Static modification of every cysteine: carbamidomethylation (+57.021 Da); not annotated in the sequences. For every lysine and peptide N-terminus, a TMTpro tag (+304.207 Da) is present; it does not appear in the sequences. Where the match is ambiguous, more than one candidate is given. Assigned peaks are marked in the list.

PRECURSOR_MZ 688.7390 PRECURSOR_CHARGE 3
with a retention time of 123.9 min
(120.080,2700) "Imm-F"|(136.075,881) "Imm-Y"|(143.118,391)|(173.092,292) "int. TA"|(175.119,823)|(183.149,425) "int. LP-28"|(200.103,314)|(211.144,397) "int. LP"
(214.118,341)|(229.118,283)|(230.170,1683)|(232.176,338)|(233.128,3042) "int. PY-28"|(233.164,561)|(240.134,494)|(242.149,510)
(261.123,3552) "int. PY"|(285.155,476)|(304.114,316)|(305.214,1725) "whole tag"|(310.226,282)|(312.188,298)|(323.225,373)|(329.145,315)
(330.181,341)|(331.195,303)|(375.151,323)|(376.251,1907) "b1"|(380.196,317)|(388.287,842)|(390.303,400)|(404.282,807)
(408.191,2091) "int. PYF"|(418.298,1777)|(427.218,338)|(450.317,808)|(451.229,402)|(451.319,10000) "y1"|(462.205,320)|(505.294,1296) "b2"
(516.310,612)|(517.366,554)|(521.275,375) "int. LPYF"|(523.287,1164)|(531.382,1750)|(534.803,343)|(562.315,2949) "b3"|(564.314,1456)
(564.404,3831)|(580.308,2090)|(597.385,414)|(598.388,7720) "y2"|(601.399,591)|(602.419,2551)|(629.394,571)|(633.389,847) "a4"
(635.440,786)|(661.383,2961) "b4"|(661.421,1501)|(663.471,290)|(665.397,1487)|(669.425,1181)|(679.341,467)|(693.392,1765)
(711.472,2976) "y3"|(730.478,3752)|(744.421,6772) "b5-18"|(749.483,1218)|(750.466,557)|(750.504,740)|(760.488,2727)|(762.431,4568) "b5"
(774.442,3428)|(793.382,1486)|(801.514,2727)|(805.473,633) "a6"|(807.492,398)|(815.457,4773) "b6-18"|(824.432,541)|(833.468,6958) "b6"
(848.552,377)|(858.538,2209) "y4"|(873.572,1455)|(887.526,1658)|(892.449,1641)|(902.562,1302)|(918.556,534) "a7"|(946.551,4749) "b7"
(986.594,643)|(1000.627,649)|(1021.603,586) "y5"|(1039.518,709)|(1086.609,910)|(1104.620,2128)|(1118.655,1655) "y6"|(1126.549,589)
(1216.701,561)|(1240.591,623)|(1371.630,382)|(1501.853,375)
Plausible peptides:
#1 AEGVTALPYFLFK	0.99
Modified residues: only the fixed ones
Error: -0.0 ppm
Matched intensity: 53%
Bond coverage: 12 of 12
From protein: Ubiquitin-like modifier-activating enzyme ATG7 (Atg7, Q9D906)
Stretches of unproven order: none
Further peaks fit a co-eluting peptide: ILAQATSDLVNAIK, charge 3, m/z 689.09; its peaks: b2 531.382, y2 564.404, b3 602.419, y3 635.440, b4 730.478, y4 749.483, b5 801.514, y5 848.552, b6 902.562, b8 1104.620, b12 1501.853

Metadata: organism=Mus musculus. The sample: material: chondrocytes; extract: total protein (unenriched); fraction: 09. The protease used was trypsin. Instrument | Orbitrap Fusion Lumos.